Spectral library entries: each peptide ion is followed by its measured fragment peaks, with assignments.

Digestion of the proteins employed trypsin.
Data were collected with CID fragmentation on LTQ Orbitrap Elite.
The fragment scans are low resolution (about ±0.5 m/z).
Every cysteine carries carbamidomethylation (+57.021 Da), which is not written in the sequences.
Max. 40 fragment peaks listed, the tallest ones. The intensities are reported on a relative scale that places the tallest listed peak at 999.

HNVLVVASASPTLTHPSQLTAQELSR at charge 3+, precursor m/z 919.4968
333.14 158 b3-H2O
351.10 97 b3
464.28 97 b4
563.26 205 b5
662.43 158 b6
675.09 76
733.36 123 b7
734.50 68
804.45 93 y7
820.42 64 b8
890.26 336 y16++
891.29 132
933.71 133 y17++
960.43 62
969.34 219 y18++
978.56 64 b10
1012.77 461 y19++
1013.70 124
1039.35 96
1048.31 716 y20++
1049.18 248
1088.91 96
1097.83 999 y21++
1098.72 348
1138.28 75 y22-H2O++
1147.40 574 y22++
1148.28 154
1195.00 62
1203.92 582 y23++
1204.84 263
1229.65 698 y11
1230.66 346 y11 13C
1231.66 132
1253.50 434 y24++
1254.39 187
1310.52 118 y25++
1311.41 84
1366.71 129 y12
1367.71 71 y12 13C
1467.89 78 y13
Match confidence: confident, 99%

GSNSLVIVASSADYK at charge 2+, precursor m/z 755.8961
310.23 171 y2
414.31 57
424.24 53
425.30 128 y3
441.29 90 b5-H2O
442.35 61
459.24 117 b5
496.27 240 y4
522.22 80
523.24 87
540.27 211 b6-H2O
541.27 121
558.35 115 b6
583.27 447 y5
634.40 77
636.38 63
653.40 185 b7-H2O
654.51 170
670.32 873 y6
671.33 335
723.44 106 y7-H2O
770.41 118 b8
822.54 62 y8-H2O
823.50 131 b9-H2O
824.50 152 b9-NH3
840.43 842 y8
841.50 619
842.51 154
910.66 101 b10-H2O
928.47 329 b10
929.61 57 b10 13C
953.53 999 y9
954.54 179 y9 13C
997.56 111 b11-H2O
1052.56 768 y10
1053.62 161 y10 13C
1068.56 97 b12-H2O
1165.68 77 y11
1201.49 110 b13
1364.73 76 b14
Match confidence: confident, 99%